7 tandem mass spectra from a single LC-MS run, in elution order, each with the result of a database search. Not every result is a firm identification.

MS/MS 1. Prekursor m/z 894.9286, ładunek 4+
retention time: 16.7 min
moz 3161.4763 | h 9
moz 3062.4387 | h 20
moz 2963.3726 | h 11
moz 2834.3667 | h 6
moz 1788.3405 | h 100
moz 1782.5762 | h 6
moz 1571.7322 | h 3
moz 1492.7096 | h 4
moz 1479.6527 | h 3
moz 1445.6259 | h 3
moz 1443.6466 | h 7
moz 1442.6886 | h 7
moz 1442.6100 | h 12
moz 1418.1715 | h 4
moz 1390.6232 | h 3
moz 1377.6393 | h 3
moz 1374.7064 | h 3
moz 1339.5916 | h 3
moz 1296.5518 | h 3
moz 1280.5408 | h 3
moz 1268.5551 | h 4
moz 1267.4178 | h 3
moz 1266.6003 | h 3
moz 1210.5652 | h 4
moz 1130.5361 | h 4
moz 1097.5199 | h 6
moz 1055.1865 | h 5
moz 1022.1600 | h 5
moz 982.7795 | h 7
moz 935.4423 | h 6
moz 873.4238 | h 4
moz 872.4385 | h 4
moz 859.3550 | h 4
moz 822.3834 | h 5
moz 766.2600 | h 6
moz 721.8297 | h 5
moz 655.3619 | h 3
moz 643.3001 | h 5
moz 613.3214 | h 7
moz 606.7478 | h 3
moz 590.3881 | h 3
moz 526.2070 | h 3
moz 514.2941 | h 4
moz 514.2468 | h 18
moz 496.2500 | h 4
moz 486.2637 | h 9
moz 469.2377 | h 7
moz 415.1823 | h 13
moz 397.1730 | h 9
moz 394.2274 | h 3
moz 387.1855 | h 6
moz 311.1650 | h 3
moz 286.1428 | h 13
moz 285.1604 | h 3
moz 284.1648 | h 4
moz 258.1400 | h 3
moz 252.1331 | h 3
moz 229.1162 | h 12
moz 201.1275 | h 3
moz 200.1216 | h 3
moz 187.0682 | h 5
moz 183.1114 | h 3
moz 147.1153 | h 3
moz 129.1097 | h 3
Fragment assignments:
  1788.3405 precursor(2+)
  3062.4387 b27
  514.2468 b5
  286.1428 b3
  415.1823 b4
  2963.3726 y25
  397.1730 b4-18
  3161.4763 b28
  613.3214 b6
  387.1855 a4
  1097.5199 y28(3+)
  2834.3667 y24
  187.0682 b2
  721.8297 y12(2+)
  1130.5361 y29(3+)
  496.2500 b5-18
  873.4238 y22(3+)
  147.1153 y1
  258.1400 a3
Proposed peptide: GEVEVVESEGEDHVFHLLKPEC(+57.02)DNAIEVMHK isolated at M+1
Match confidence: 0.75
Alternative assignments: GEVEVVESEGEDHVFHLLKPEC(+57.02)DN(+0.98)AIEVMHK 0.10
The extra dalton could be deamidation or an isotope peak.

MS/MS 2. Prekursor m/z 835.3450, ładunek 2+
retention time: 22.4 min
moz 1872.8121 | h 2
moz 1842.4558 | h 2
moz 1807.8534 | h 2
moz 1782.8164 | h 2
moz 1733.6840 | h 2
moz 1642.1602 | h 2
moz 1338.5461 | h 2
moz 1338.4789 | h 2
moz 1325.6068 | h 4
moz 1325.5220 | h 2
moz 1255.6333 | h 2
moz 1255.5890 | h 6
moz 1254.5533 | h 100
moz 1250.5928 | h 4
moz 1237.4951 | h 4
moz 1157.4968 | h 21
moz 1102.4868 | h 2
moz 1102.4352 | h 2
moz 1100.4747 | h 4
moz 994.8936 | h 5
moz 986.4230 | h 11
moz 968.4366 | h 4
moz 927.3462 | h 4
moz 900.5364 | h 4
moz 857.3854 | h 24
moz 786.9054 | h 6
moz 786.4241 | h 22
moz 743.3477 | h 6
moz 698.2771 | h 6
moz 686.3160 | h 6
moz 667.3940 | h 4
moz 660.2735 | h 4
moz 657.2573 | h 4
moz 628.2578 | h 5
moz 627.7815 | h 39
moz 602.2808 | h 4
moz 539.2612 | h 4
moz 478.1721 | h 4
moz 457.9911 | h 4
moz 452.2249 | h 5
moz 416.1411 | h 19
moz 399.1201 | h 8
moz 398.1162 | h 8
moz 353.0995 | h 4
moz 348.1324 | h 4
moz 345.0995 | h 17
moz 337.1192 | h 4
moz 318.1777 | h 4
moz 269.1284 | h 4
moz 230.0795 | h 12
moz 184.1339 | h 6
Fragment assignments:
  1254.5533 y12
  627.7815 y12(2+)
  857.3854 y8
  1157.4968 y11
  416.1411 b4
  345.0995 b3
  230.0795 b2
  986.4230 y9
  399.1201 b4-17
  686.3160 y6
  743.3477 y7
  452.2249 y4
  539.2612 y5
  927.3462 b9
  968.4366 y9-18
  1100.4747 y10
  1325.6068 y13
Proposed peptide: NN(+0.98)DAPGNENGFSGGYR
Match confidence: 0.55
Alternative assignments: N(+0.98)NDAPGNENGFSGGYR 0.40
Same sequence; the site is what is uncertain.

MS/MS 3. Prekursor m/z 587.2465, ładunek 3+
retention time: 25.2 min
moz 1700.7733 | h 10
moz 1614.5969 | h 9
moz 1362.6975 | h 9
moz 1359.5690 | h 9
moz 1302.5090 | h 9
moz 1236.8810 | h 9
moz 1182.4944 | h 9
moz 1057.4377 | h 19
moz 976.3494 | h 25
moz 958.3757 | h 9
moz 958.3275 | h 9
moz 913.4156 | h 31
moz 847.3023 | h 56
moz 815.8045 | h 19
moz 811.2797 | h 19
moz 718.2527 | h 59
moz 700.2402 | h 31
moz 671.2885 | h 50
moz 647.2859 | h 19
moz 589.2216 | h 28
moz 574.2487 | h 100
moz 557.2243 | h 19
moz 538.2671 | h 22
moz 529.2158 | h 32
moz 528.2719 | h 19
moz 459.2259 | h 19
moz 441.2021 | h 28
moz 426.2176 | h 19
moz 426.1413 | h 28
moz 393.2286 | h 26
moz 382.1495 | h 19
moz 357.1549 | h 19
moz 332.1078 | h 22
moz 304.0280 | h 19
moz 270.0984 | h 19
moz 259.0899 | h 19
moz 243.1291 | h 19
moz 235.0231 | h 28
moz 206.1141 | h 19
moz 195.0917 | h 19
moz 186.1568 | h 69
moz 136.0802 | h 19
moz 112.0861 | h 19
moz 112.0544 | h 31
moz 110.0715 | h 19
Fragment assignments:
  574.2487 b6
  718.2527 y3
  847.3023 y4
  671.2885 b7
  700.2402 y3-18
  913.4156 b9
  441.2021 b5-18
  976.3494 y5
  459.2259 b5
  557.2243 b6-17
  958.3275 y5-18
  1614.5969 y12-17
Proposed peptide: KADGSDPLEEYC(+305.07)K
Match confidence: 0.85

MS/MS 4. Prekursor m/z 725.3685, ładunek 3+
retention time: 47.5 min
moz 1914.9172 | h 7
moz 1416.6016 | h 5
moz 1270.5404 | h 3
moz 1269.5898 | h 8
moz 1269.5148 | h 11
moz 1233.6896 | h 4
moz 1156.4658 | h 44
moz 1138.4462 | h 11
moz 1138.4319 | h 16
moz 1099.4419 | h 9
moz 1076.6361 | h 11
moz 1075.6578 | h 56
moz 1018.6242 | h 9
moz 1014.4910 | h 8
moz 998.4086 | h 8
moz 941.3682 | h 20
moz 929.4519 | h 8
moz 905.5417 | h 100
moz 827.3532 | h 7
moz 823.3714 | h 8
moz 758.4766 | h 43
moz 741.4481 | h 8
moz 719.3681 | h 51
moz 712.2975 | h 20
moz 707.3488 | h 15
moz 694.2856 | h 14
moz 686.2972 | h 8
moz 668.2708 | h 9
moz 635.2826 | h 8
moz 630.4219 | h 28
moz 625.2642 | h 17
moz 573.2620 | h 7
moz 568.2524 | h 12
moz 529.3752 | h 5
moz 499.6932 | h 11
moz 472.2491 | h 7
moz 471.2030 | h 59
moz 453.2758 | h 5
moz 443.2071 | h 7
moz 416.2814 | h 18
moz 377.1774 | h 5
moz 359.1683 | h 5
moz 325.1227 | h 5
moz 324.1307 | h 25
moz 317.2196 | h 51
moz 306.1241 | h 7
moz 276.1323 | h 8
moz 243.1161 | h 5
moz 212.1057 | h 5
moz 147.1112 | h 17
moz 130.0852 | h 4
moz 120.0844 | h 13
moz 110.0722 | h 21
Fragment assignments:
  905.5417 y8
  471.2030 b4
  1075.6578 y10
  719.3681 precursor-18(3+)
  317.2196 y3
  1156.4658 b12
  758.4766 y7
  630.4219 y6
  324.1307 b3
  110.0722 imm H
  712.2975 b7
  941.3682 b9
  416.2814 y4
  147.1112 y1
  625.2642 b6
  694.2856 b7-18
  568.2524 b5
  1138.4462 b12-18
  499.6932 b10(2+)
  1018.6242 y9
  1099.4419 b11
  741.4481 y7-17
  1014.4910 b20(2+)
  276.1323 internal-FQ
  635.2826 b13(2+)
  823.3714 b16(2+)
  929.4519 b18(2+)
  998.4086 b10
  443.2071 a4
  306.1241 b3-18
  1914.9172 b19
  453.2758 y8(2+)
  529.3752 y5
  1416.6016 b14
  130.0852 y1-17
Proposed peptide: HADFPGSNN(+0.98)GTGLFQTIVGLK
Match confidence: 0.90
Alternative assignments: HADFPGSN(+0.98)NGTGLFQTIVGLK 0.05
Same sequence; the site is what is uncertain.

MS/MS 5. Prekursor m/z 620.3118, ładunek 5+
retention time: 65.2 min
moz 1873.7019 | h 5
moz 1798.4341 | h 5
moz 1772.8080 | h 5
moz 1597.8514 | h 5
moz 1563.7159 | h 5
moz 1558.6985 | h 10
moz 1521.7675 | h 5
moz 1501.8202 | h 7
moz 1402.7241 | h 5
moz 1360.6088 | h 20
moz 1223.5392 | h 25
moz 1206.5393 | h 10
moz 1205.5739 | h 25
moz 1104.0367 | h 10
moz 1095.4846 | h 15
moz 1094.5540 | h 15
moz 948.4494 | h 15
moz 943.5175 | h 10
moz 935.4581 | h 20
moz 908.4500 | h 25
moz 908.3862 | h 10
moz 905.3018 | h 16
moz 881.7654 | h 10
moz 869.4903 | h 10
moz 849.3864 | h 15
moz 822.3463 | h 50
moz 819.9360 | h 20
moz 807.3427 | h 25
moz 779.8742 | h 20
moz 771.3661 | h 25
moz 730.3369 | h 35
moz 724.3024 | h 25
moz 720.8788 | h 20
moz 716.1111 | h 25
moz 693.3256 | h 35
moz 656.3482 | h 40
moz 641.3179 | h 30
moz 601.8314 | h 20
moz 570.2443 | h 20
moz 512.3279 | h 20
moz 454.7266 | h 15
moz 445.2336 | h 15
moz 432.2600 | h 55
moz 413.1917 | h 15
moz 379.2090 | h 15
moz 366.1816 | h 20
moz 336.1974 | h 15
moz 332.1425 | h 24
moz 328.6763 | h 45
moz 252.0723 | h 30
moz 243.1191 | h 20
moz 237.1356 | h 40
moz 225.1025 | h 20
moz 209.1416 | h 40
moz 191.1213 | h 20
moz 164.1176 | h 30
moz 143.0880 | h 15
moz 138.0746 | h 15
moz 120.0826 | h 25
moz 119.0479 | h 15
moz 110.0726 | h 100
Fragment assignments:
  110.0726 imm H
  432.2600 y4
  328.6763 y6(2+)
  209.1416 a2
  237.1356 b2
  656.3482 y6
  730.3369 y13(2+)
  120.0826 imm F
  771.3661 y7
  908.4500 y8
  1223.5392 y11
  819.9360 b15(2+)
  366.1816 internal-VHE
  779.8742 y14(2+)
  1360.6088 y12
  379.2090 internal-HIQ
  445.2336 internal-IGHH
  454.7266 y8(2+)
  881.7654 y24(3+)
  1521.7675 b14-18
Proposed peptide: HVFADAIGHHIQNVVVHEGEHDSHGSIR
Match confidence: 0.90

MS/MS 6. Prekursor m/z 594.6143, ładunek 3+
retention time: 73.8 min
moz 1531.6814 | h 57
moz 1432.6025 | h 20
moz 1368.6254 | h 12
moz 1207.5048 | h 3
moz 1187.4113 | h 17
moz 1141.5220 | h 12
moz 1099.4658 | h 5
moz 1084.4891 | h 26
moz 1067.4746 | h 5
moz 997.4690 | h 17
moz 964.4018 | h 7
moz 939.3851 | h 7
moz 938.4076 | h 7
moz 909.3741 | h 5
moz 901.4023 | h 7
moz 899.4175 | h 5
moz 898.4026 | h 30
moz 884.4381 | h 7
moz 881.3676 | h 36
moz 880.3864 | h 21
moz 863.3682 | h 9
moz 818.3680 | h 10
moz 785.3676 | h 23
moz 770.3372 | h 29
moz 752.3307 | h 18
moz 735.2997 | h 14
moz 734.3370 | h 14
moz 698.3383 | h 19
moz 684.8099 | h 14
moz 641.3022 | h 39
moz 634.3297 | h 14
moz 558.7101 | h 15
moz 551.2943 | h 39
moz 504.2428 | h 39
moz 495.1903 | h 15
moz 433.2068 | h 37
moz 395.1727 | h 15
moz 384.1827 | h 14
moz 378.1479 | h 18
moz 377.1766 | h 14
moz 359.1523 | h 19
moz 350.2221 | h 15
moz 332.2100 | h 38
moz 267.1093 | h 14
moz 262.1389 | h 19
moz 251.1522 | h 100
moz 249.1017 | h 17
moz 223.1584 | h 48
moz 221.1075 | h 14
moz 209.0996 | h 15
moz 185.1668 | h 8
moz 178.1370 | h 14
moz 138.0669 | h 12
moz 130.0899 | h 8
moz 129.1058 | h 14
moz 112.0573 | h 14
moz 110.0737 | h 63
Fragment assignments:
  251.1522 b2
  110.0737 imm H
  1531.6814 y15
  223.1584 a2
  641.3022 y6
  504.2428 y5
  551.2943 b6
  332.2100 b3-18
  433.2068 y4
  881.3676 y8-17
  898.4026 y8
  770.3372 y7
  1084.4891 y10
  785.3676 b8
  880.3864 y8-18
  1432.6025 y14
  698.3383 b7
  262.1389 y2
  359.1523 y3-17
  752.3307 y7-18
  997.4690 y9
  350.2221 b3
  267.1093 internal-EH
  634.3297 b7-64
  384.1827 b8-18(2+)
  1141.5220 b11
  1368.6254 y14-64
  818.3680 b16(2+)
  884.4381 b9
  1067.4746 y10-17
Proposed peptide: HLVGSGM(+15.99)SVQEHAGNDK
Match confidence: 0.99

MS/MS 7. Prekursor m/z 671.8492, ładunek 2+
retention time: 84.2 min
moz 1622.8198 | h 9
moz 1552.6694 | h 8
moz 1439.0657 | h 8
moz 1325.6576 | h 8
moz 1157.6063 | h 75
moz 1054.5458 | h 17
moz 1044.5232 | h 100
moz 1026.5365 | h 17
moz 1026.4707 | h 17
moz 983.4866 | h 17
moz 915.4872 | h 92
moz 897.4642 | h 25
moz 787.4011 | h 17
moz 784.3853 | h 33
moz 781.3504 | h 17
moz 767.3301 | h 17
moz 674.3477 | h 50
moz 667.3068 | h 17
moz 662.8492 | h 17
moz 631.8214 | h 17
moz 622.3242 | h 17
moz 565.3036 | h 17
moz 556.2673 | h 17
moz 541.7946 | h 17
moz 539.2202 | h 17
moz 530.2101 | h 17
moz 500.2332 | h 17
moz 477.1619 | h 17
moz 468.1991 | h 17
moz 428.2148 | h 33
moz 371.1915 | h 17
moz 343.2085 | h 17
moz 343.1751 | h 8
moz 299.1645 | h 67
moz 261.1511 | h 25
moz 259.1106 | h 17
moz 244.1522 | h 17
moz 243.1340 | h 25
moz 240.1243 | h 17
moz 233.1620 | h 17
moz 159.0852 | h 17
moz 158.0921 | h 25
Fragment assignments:
  1044.5232 y9
  915.4872 y8
  1157.6063 y10
  674.3477 y6
  428.2148 b4
  784.3853 b7
  158.0921 a2
  243.1340 internal-LE
  261.1511 y2
  897.4642 y8-18
  371.1915 internal-LEQ
  556.2673 b5
  662.8492 precursor-18(2+)
  983.4866 b9
  1026.5365 y9-18
Proposed peptide: NALEQLDQAVNK
Match confidence: 0.99

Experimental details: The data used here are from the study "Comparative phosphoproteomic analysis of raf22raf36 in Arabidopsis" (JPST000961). The origin of the sample is Arabidopsis thaliana. Proteins were digested with trypsin. Instrument for these spectra: TripleTOF 5600.